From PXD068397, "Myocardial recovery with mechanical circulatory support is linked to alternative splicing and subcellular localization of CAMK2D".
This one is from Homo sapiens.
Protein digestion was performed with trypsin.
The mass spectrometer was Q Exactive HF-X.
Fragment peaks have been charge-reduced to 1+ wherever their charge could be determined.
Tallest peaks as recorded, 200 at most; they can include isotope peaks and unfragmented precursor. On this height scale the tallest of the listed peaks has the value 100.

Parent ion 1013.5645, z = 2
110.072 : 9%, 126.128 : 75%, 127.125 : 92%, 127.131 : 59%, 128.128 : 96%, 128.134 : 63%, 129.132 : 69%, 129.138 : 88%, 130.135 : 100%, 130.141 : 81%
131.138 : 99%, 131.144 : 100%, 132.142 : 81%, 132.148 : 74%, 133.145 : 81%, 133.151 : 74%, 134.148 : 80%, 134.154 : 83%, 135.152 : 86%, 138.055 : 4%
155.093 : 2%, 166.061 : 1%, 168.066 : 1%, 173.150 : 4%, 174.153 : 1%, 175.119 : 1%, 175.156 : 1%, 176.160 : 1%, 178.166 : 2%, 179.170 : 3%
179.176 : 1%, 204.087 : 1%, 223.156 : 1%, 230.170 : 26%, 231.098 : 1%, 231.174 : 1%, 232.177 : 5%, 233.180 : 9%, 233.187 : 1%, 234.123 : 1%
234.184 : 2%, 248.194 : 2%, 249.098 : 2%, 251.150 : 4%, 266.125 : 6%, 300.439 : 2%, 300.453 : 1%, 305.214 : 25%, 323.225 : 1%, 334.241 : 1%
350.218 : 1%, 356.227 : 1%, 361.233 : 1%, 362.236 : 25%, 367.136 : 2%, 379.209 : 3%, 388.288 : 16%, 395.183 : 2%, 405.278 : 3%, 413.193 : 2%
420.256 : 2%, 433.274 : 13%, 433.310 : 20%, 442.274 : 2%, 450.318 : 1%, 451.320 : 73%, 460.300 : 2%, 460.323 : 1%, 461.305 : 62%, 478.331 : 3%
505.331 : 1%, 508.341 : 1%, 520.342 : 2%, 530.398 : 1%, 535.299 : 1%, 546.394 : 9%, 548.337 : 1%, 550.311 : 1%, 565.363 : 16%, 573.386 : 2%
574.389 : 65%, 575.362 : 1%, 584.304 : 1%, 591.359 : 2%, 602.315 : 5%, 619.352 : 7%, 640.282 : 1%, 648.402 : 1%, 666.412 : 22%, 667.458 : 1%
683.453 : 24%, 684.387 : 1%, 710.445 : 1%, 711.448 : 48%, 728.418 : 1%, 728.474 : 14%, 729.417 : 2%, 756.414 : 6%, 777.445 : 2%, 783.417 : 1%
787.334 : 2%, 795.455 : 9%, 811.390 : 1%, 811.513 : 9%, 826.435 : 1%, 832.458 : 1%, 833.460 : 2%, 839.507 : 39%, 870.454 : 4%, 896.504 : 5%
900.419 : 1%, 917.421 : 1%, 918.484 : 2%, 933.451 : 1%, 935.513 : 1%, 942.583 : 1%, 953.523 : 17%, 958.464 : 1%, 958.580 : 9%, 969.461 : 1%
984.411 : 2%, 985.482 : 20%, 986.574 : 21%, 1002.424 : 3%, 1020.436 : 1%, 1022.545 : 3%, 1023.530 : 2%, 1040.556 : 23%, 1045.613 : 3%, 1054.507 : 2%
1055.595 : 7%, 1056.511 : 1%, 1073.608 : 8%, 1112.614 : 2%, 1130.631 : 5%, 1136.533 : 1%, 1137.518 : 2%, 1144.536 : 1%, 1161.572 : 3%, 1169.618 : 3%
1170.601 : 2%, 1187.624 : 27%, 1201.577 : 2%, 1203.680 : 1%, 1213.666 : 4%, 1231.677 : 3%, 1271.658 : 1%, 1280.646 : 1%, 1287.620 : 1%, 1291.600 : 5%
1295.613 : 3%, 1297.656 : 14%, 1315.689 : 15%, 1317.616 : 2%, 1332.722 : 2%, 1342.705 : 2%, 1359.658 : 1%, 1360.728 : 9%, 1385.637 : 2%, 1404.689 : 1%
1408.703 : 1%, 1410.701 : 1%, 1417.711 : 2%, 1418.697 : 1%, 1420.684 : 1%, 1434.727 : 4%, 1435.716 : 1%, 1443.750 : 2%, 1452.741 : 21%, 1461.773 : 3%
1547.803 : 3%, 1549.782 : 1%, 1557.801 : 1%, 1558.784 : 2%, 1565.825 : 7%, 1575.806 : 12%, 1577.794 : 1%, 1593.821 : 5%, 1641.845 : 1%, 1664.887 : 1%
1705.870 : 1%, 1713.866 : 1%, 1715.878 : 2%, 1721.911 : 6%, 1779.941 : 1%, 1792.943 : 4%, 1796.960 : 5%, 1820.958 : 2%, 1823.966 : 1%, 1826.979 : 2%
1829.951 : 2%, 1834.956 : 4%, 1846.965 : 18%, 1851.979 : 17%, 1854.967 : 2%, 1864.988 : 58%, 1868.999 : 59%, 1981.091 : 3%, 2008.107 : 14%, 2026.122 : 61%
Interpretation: (tmtpro)-GVLHQFSGTETNK(tmtpro)
Confidence: 99%
Other candidates: none close
Modifications: a TMTpro tag on the N-terminus and a TMTpro tag on K13 | Chemical formula: C77[13C]14H146N20[15N]4O27 | Monoisotopic mass: 2025.1140 Da | Bond coverage: 12 of 12 | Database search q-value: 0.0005 | From protein: Adenylate kinase 4, mitochondrial (AK4, P27144) | Protein positions: 189-201 | Protein's organism: Homo sapiens | Measured neutral mass: 2025.114 Da
Annotated peaks:
110.072  imm(H)
126.128  reporter
127.125  reporter
127.131  reporter
128.128  reporter
128.134  reporter
129.132  reporter
129.138  reporter
130.135  reporter
130.141  reporter
131.138  reporter
131.144  reporter
132.142  reporter
132.148  reporter
133.145  reporter
133.151  reporter
134.148  reporter
134.154  reporter
135.152  reporter
223.156  LH-CO internal
231.098  TE internal
251.150  LH internal
266.125  HQ internal
305.214  tag ion
334.241  a1
350.218  VLH internal
362.236  b1
379.209  LHQ internal
413.193  HQF internal
433.310  a2
451.320  y1
461.305  b2
546.394  a3
548.337  y2-NH3
565.363  y2
574.389  b3
648.402  y3-H2O
666.412  y3
683.453  a4
711.448  b4
777.445  y4-H2O
783.417  y11^2+
795.455  y4
811.513  a5
839.507  b5
896.504  y5
935.513  y6-H2O
953.523  y6
958.580  a6
986.574  b6
1022.545  y7-H2O
1023.530  y7-NH3
1040.556  y7
1045.613  a7
1055.595  b7-H2O
1073.608  b7
1112.614  b8-H2O
1130.631  b8
1169.618  y8-H2O
1170.601  y8-NH3
1187.624  y8
1203.680  a9
1213.666  b9-H2O
1231.677  b9
1315.689  y9
1332.722  a10
1342.705  b10-H2O
1360.728  b10
1434.727  y10-H2O
1443.750  b11-H2O
1452.741  y10
1461.773  b11
1547.803  y11-H2O
1557.801  b12-H2O
1558.784  b12-NH3
1565.825  y11
1575.806  b12
1664.887  y12
2026.122  precursor